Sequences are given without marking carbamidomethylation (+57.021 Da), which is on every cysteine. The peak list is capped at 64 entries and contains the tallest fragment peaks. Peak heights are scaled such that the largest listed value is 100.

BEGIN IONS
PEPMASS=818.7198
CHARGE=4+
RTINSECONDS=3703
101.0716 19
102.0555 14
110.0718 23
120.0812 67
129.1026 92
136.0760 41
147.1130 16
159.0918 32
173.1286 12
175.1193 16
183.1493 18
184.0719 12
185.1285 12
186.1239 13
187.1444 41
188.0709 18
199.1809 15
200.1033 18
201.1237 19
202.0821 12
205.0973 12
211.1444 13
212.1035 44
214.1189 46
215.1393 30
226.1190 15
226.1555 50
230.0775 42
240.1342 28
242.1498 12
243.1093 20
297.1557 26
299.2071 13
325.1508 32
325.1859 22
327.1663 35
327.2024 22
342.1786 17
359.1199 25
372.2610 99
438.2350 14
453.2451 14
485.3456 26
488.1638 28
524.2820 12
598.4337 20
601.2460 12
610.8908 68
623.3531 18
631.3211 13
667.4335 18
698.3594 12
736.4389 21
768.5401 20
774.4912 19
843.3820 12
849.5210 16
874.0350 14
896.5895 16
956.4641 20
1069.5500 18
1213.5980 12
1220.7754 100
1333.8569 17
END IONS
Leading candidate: NDEELNKLLSGVTIAQGGVLPNIQAVLLPKK
P(correct): 99%
Molecular formula: C146H251N39O45; Monoisotopic mass: 3270.8551 Da; Precursor error: -1.5 ppm; Bonds covered: 16 of 30; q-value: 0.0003; Neutral mass: 3270.850 Da
Peak annotations: 147.1130 (y1 +K) | 372.2610 (y3 +PK) | 485.3456 (y4 +L) | 598.4337 (y5 +L) | 768.5401 (y7 +AV) | 896.5895 (y8 +Q) | 1220.7754 (y11 +PNI) | 610.8908 (y11++) | 1333.8569 (y12 +L) | 667.4335 (y12++) | 230.0775 (b2 +ND) | 359.1199 (b3 +E) | 488.1638 (b4 +E) | 601.2460 (b5 +L) | 843.3820 (b7 +NK) | 956.4641 (b8 +L) | 1069.5500 (b9 +L) | 1213.5980 (b11 +SG) | 129.1026 (y1-H2O) | 698.3594 (b13-H2O++) | 202.0821 (a2) | 214.1189 (int GGV) | 243.1093 (int QGG) | 325.1859 (int LPN) | 327.2024 (int GGVL) | 342.1786 (int QGGV) | 453.2451 (int PNIQ) | 524.2820 (int PNIQA) | 623.3531 (int PNIQAV) | 101.0716 (imm. Q) | 102.0555 (imm. E)

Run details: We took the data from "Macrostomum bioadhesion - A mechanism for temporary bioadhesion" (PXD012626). Taxon: Macrostomum lignano. The sample: strain: DV1. The protease here was trypsin. Spectra were recorded on Q Exactive using HCD fragmentation.